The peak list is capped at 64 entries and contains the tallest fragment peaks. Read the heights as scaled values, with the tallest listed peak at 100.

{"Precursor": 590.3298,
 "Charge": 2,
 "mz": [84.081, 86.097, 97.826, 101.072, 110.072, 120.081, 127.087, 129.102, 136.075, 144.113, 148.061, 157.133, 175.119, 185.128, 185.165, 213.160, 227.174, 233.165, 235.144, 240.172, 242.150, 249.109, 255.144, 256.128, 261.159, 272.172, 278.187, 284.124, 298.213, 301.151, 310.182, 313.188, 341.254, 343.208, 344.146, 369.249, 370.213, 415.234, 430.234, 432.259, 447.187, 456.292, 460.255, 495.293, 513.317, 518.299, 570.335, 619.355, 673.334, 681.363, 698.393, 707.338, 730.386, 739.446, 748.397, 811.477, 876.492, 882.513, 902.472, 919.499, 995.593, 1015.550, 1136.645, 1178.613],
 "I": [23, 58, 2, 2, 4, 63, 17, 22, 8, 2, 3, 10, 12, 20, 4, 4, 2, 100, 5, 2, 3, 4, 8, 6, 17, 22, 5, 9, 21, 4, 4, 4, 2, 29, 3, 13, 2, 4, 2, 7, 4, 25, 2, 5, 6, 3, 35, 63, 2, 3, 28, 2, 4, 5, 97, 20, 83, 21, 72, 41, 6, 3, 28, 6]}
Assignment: FIK[Carbamyl]EYLAPR (very likely)
Molecular formula: C56H86N14O14 | Calculated monoisotopic mass: 1178.6448 Da | Matched intensity: 62% | Bonds covered: 7 of 8 | Residues whose order the peaks leave open: F1-I2
Peak labels:
86.097: imm. L/I
120.081: imm. F
136.075: imm. Y
157.133: int. LA-CO
175.119: y1
185.128: int. LA
233.165: a2
255.144: y2-NH3
261.159: b2
272.172: y2
301.151: int. K[Carbamyl]E
310.182: y5^2
343.208: y3
415.234: b3-NH3
432.259: b3
456.292: y4
460.255: y7^2
619.355: y5
707.338: b5-NH3
730.386: y6-H2O
748.397: y6
902.472: y7-NH3
919.499: y7
1015.550: y8-NH3

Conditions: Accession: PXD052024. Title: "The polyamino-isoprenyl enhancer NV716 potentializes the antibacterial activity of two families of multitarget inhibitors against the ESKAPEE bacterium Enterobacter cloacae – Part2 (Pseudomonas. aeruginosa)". In terms of species, the sample is from Pseudomonas aeruginosa BWHPSA046. Experimental condition: strain: PAO1; material: total cell lysate; extract: streptavidin enrichment of desthiobiotin-clicked proteins. The digest was prepared with trypsin. Source instrument: Q Exactive Plus. Peaks come from MaxQuant's processed lists, in which most multiply charged fragments are given as 1+.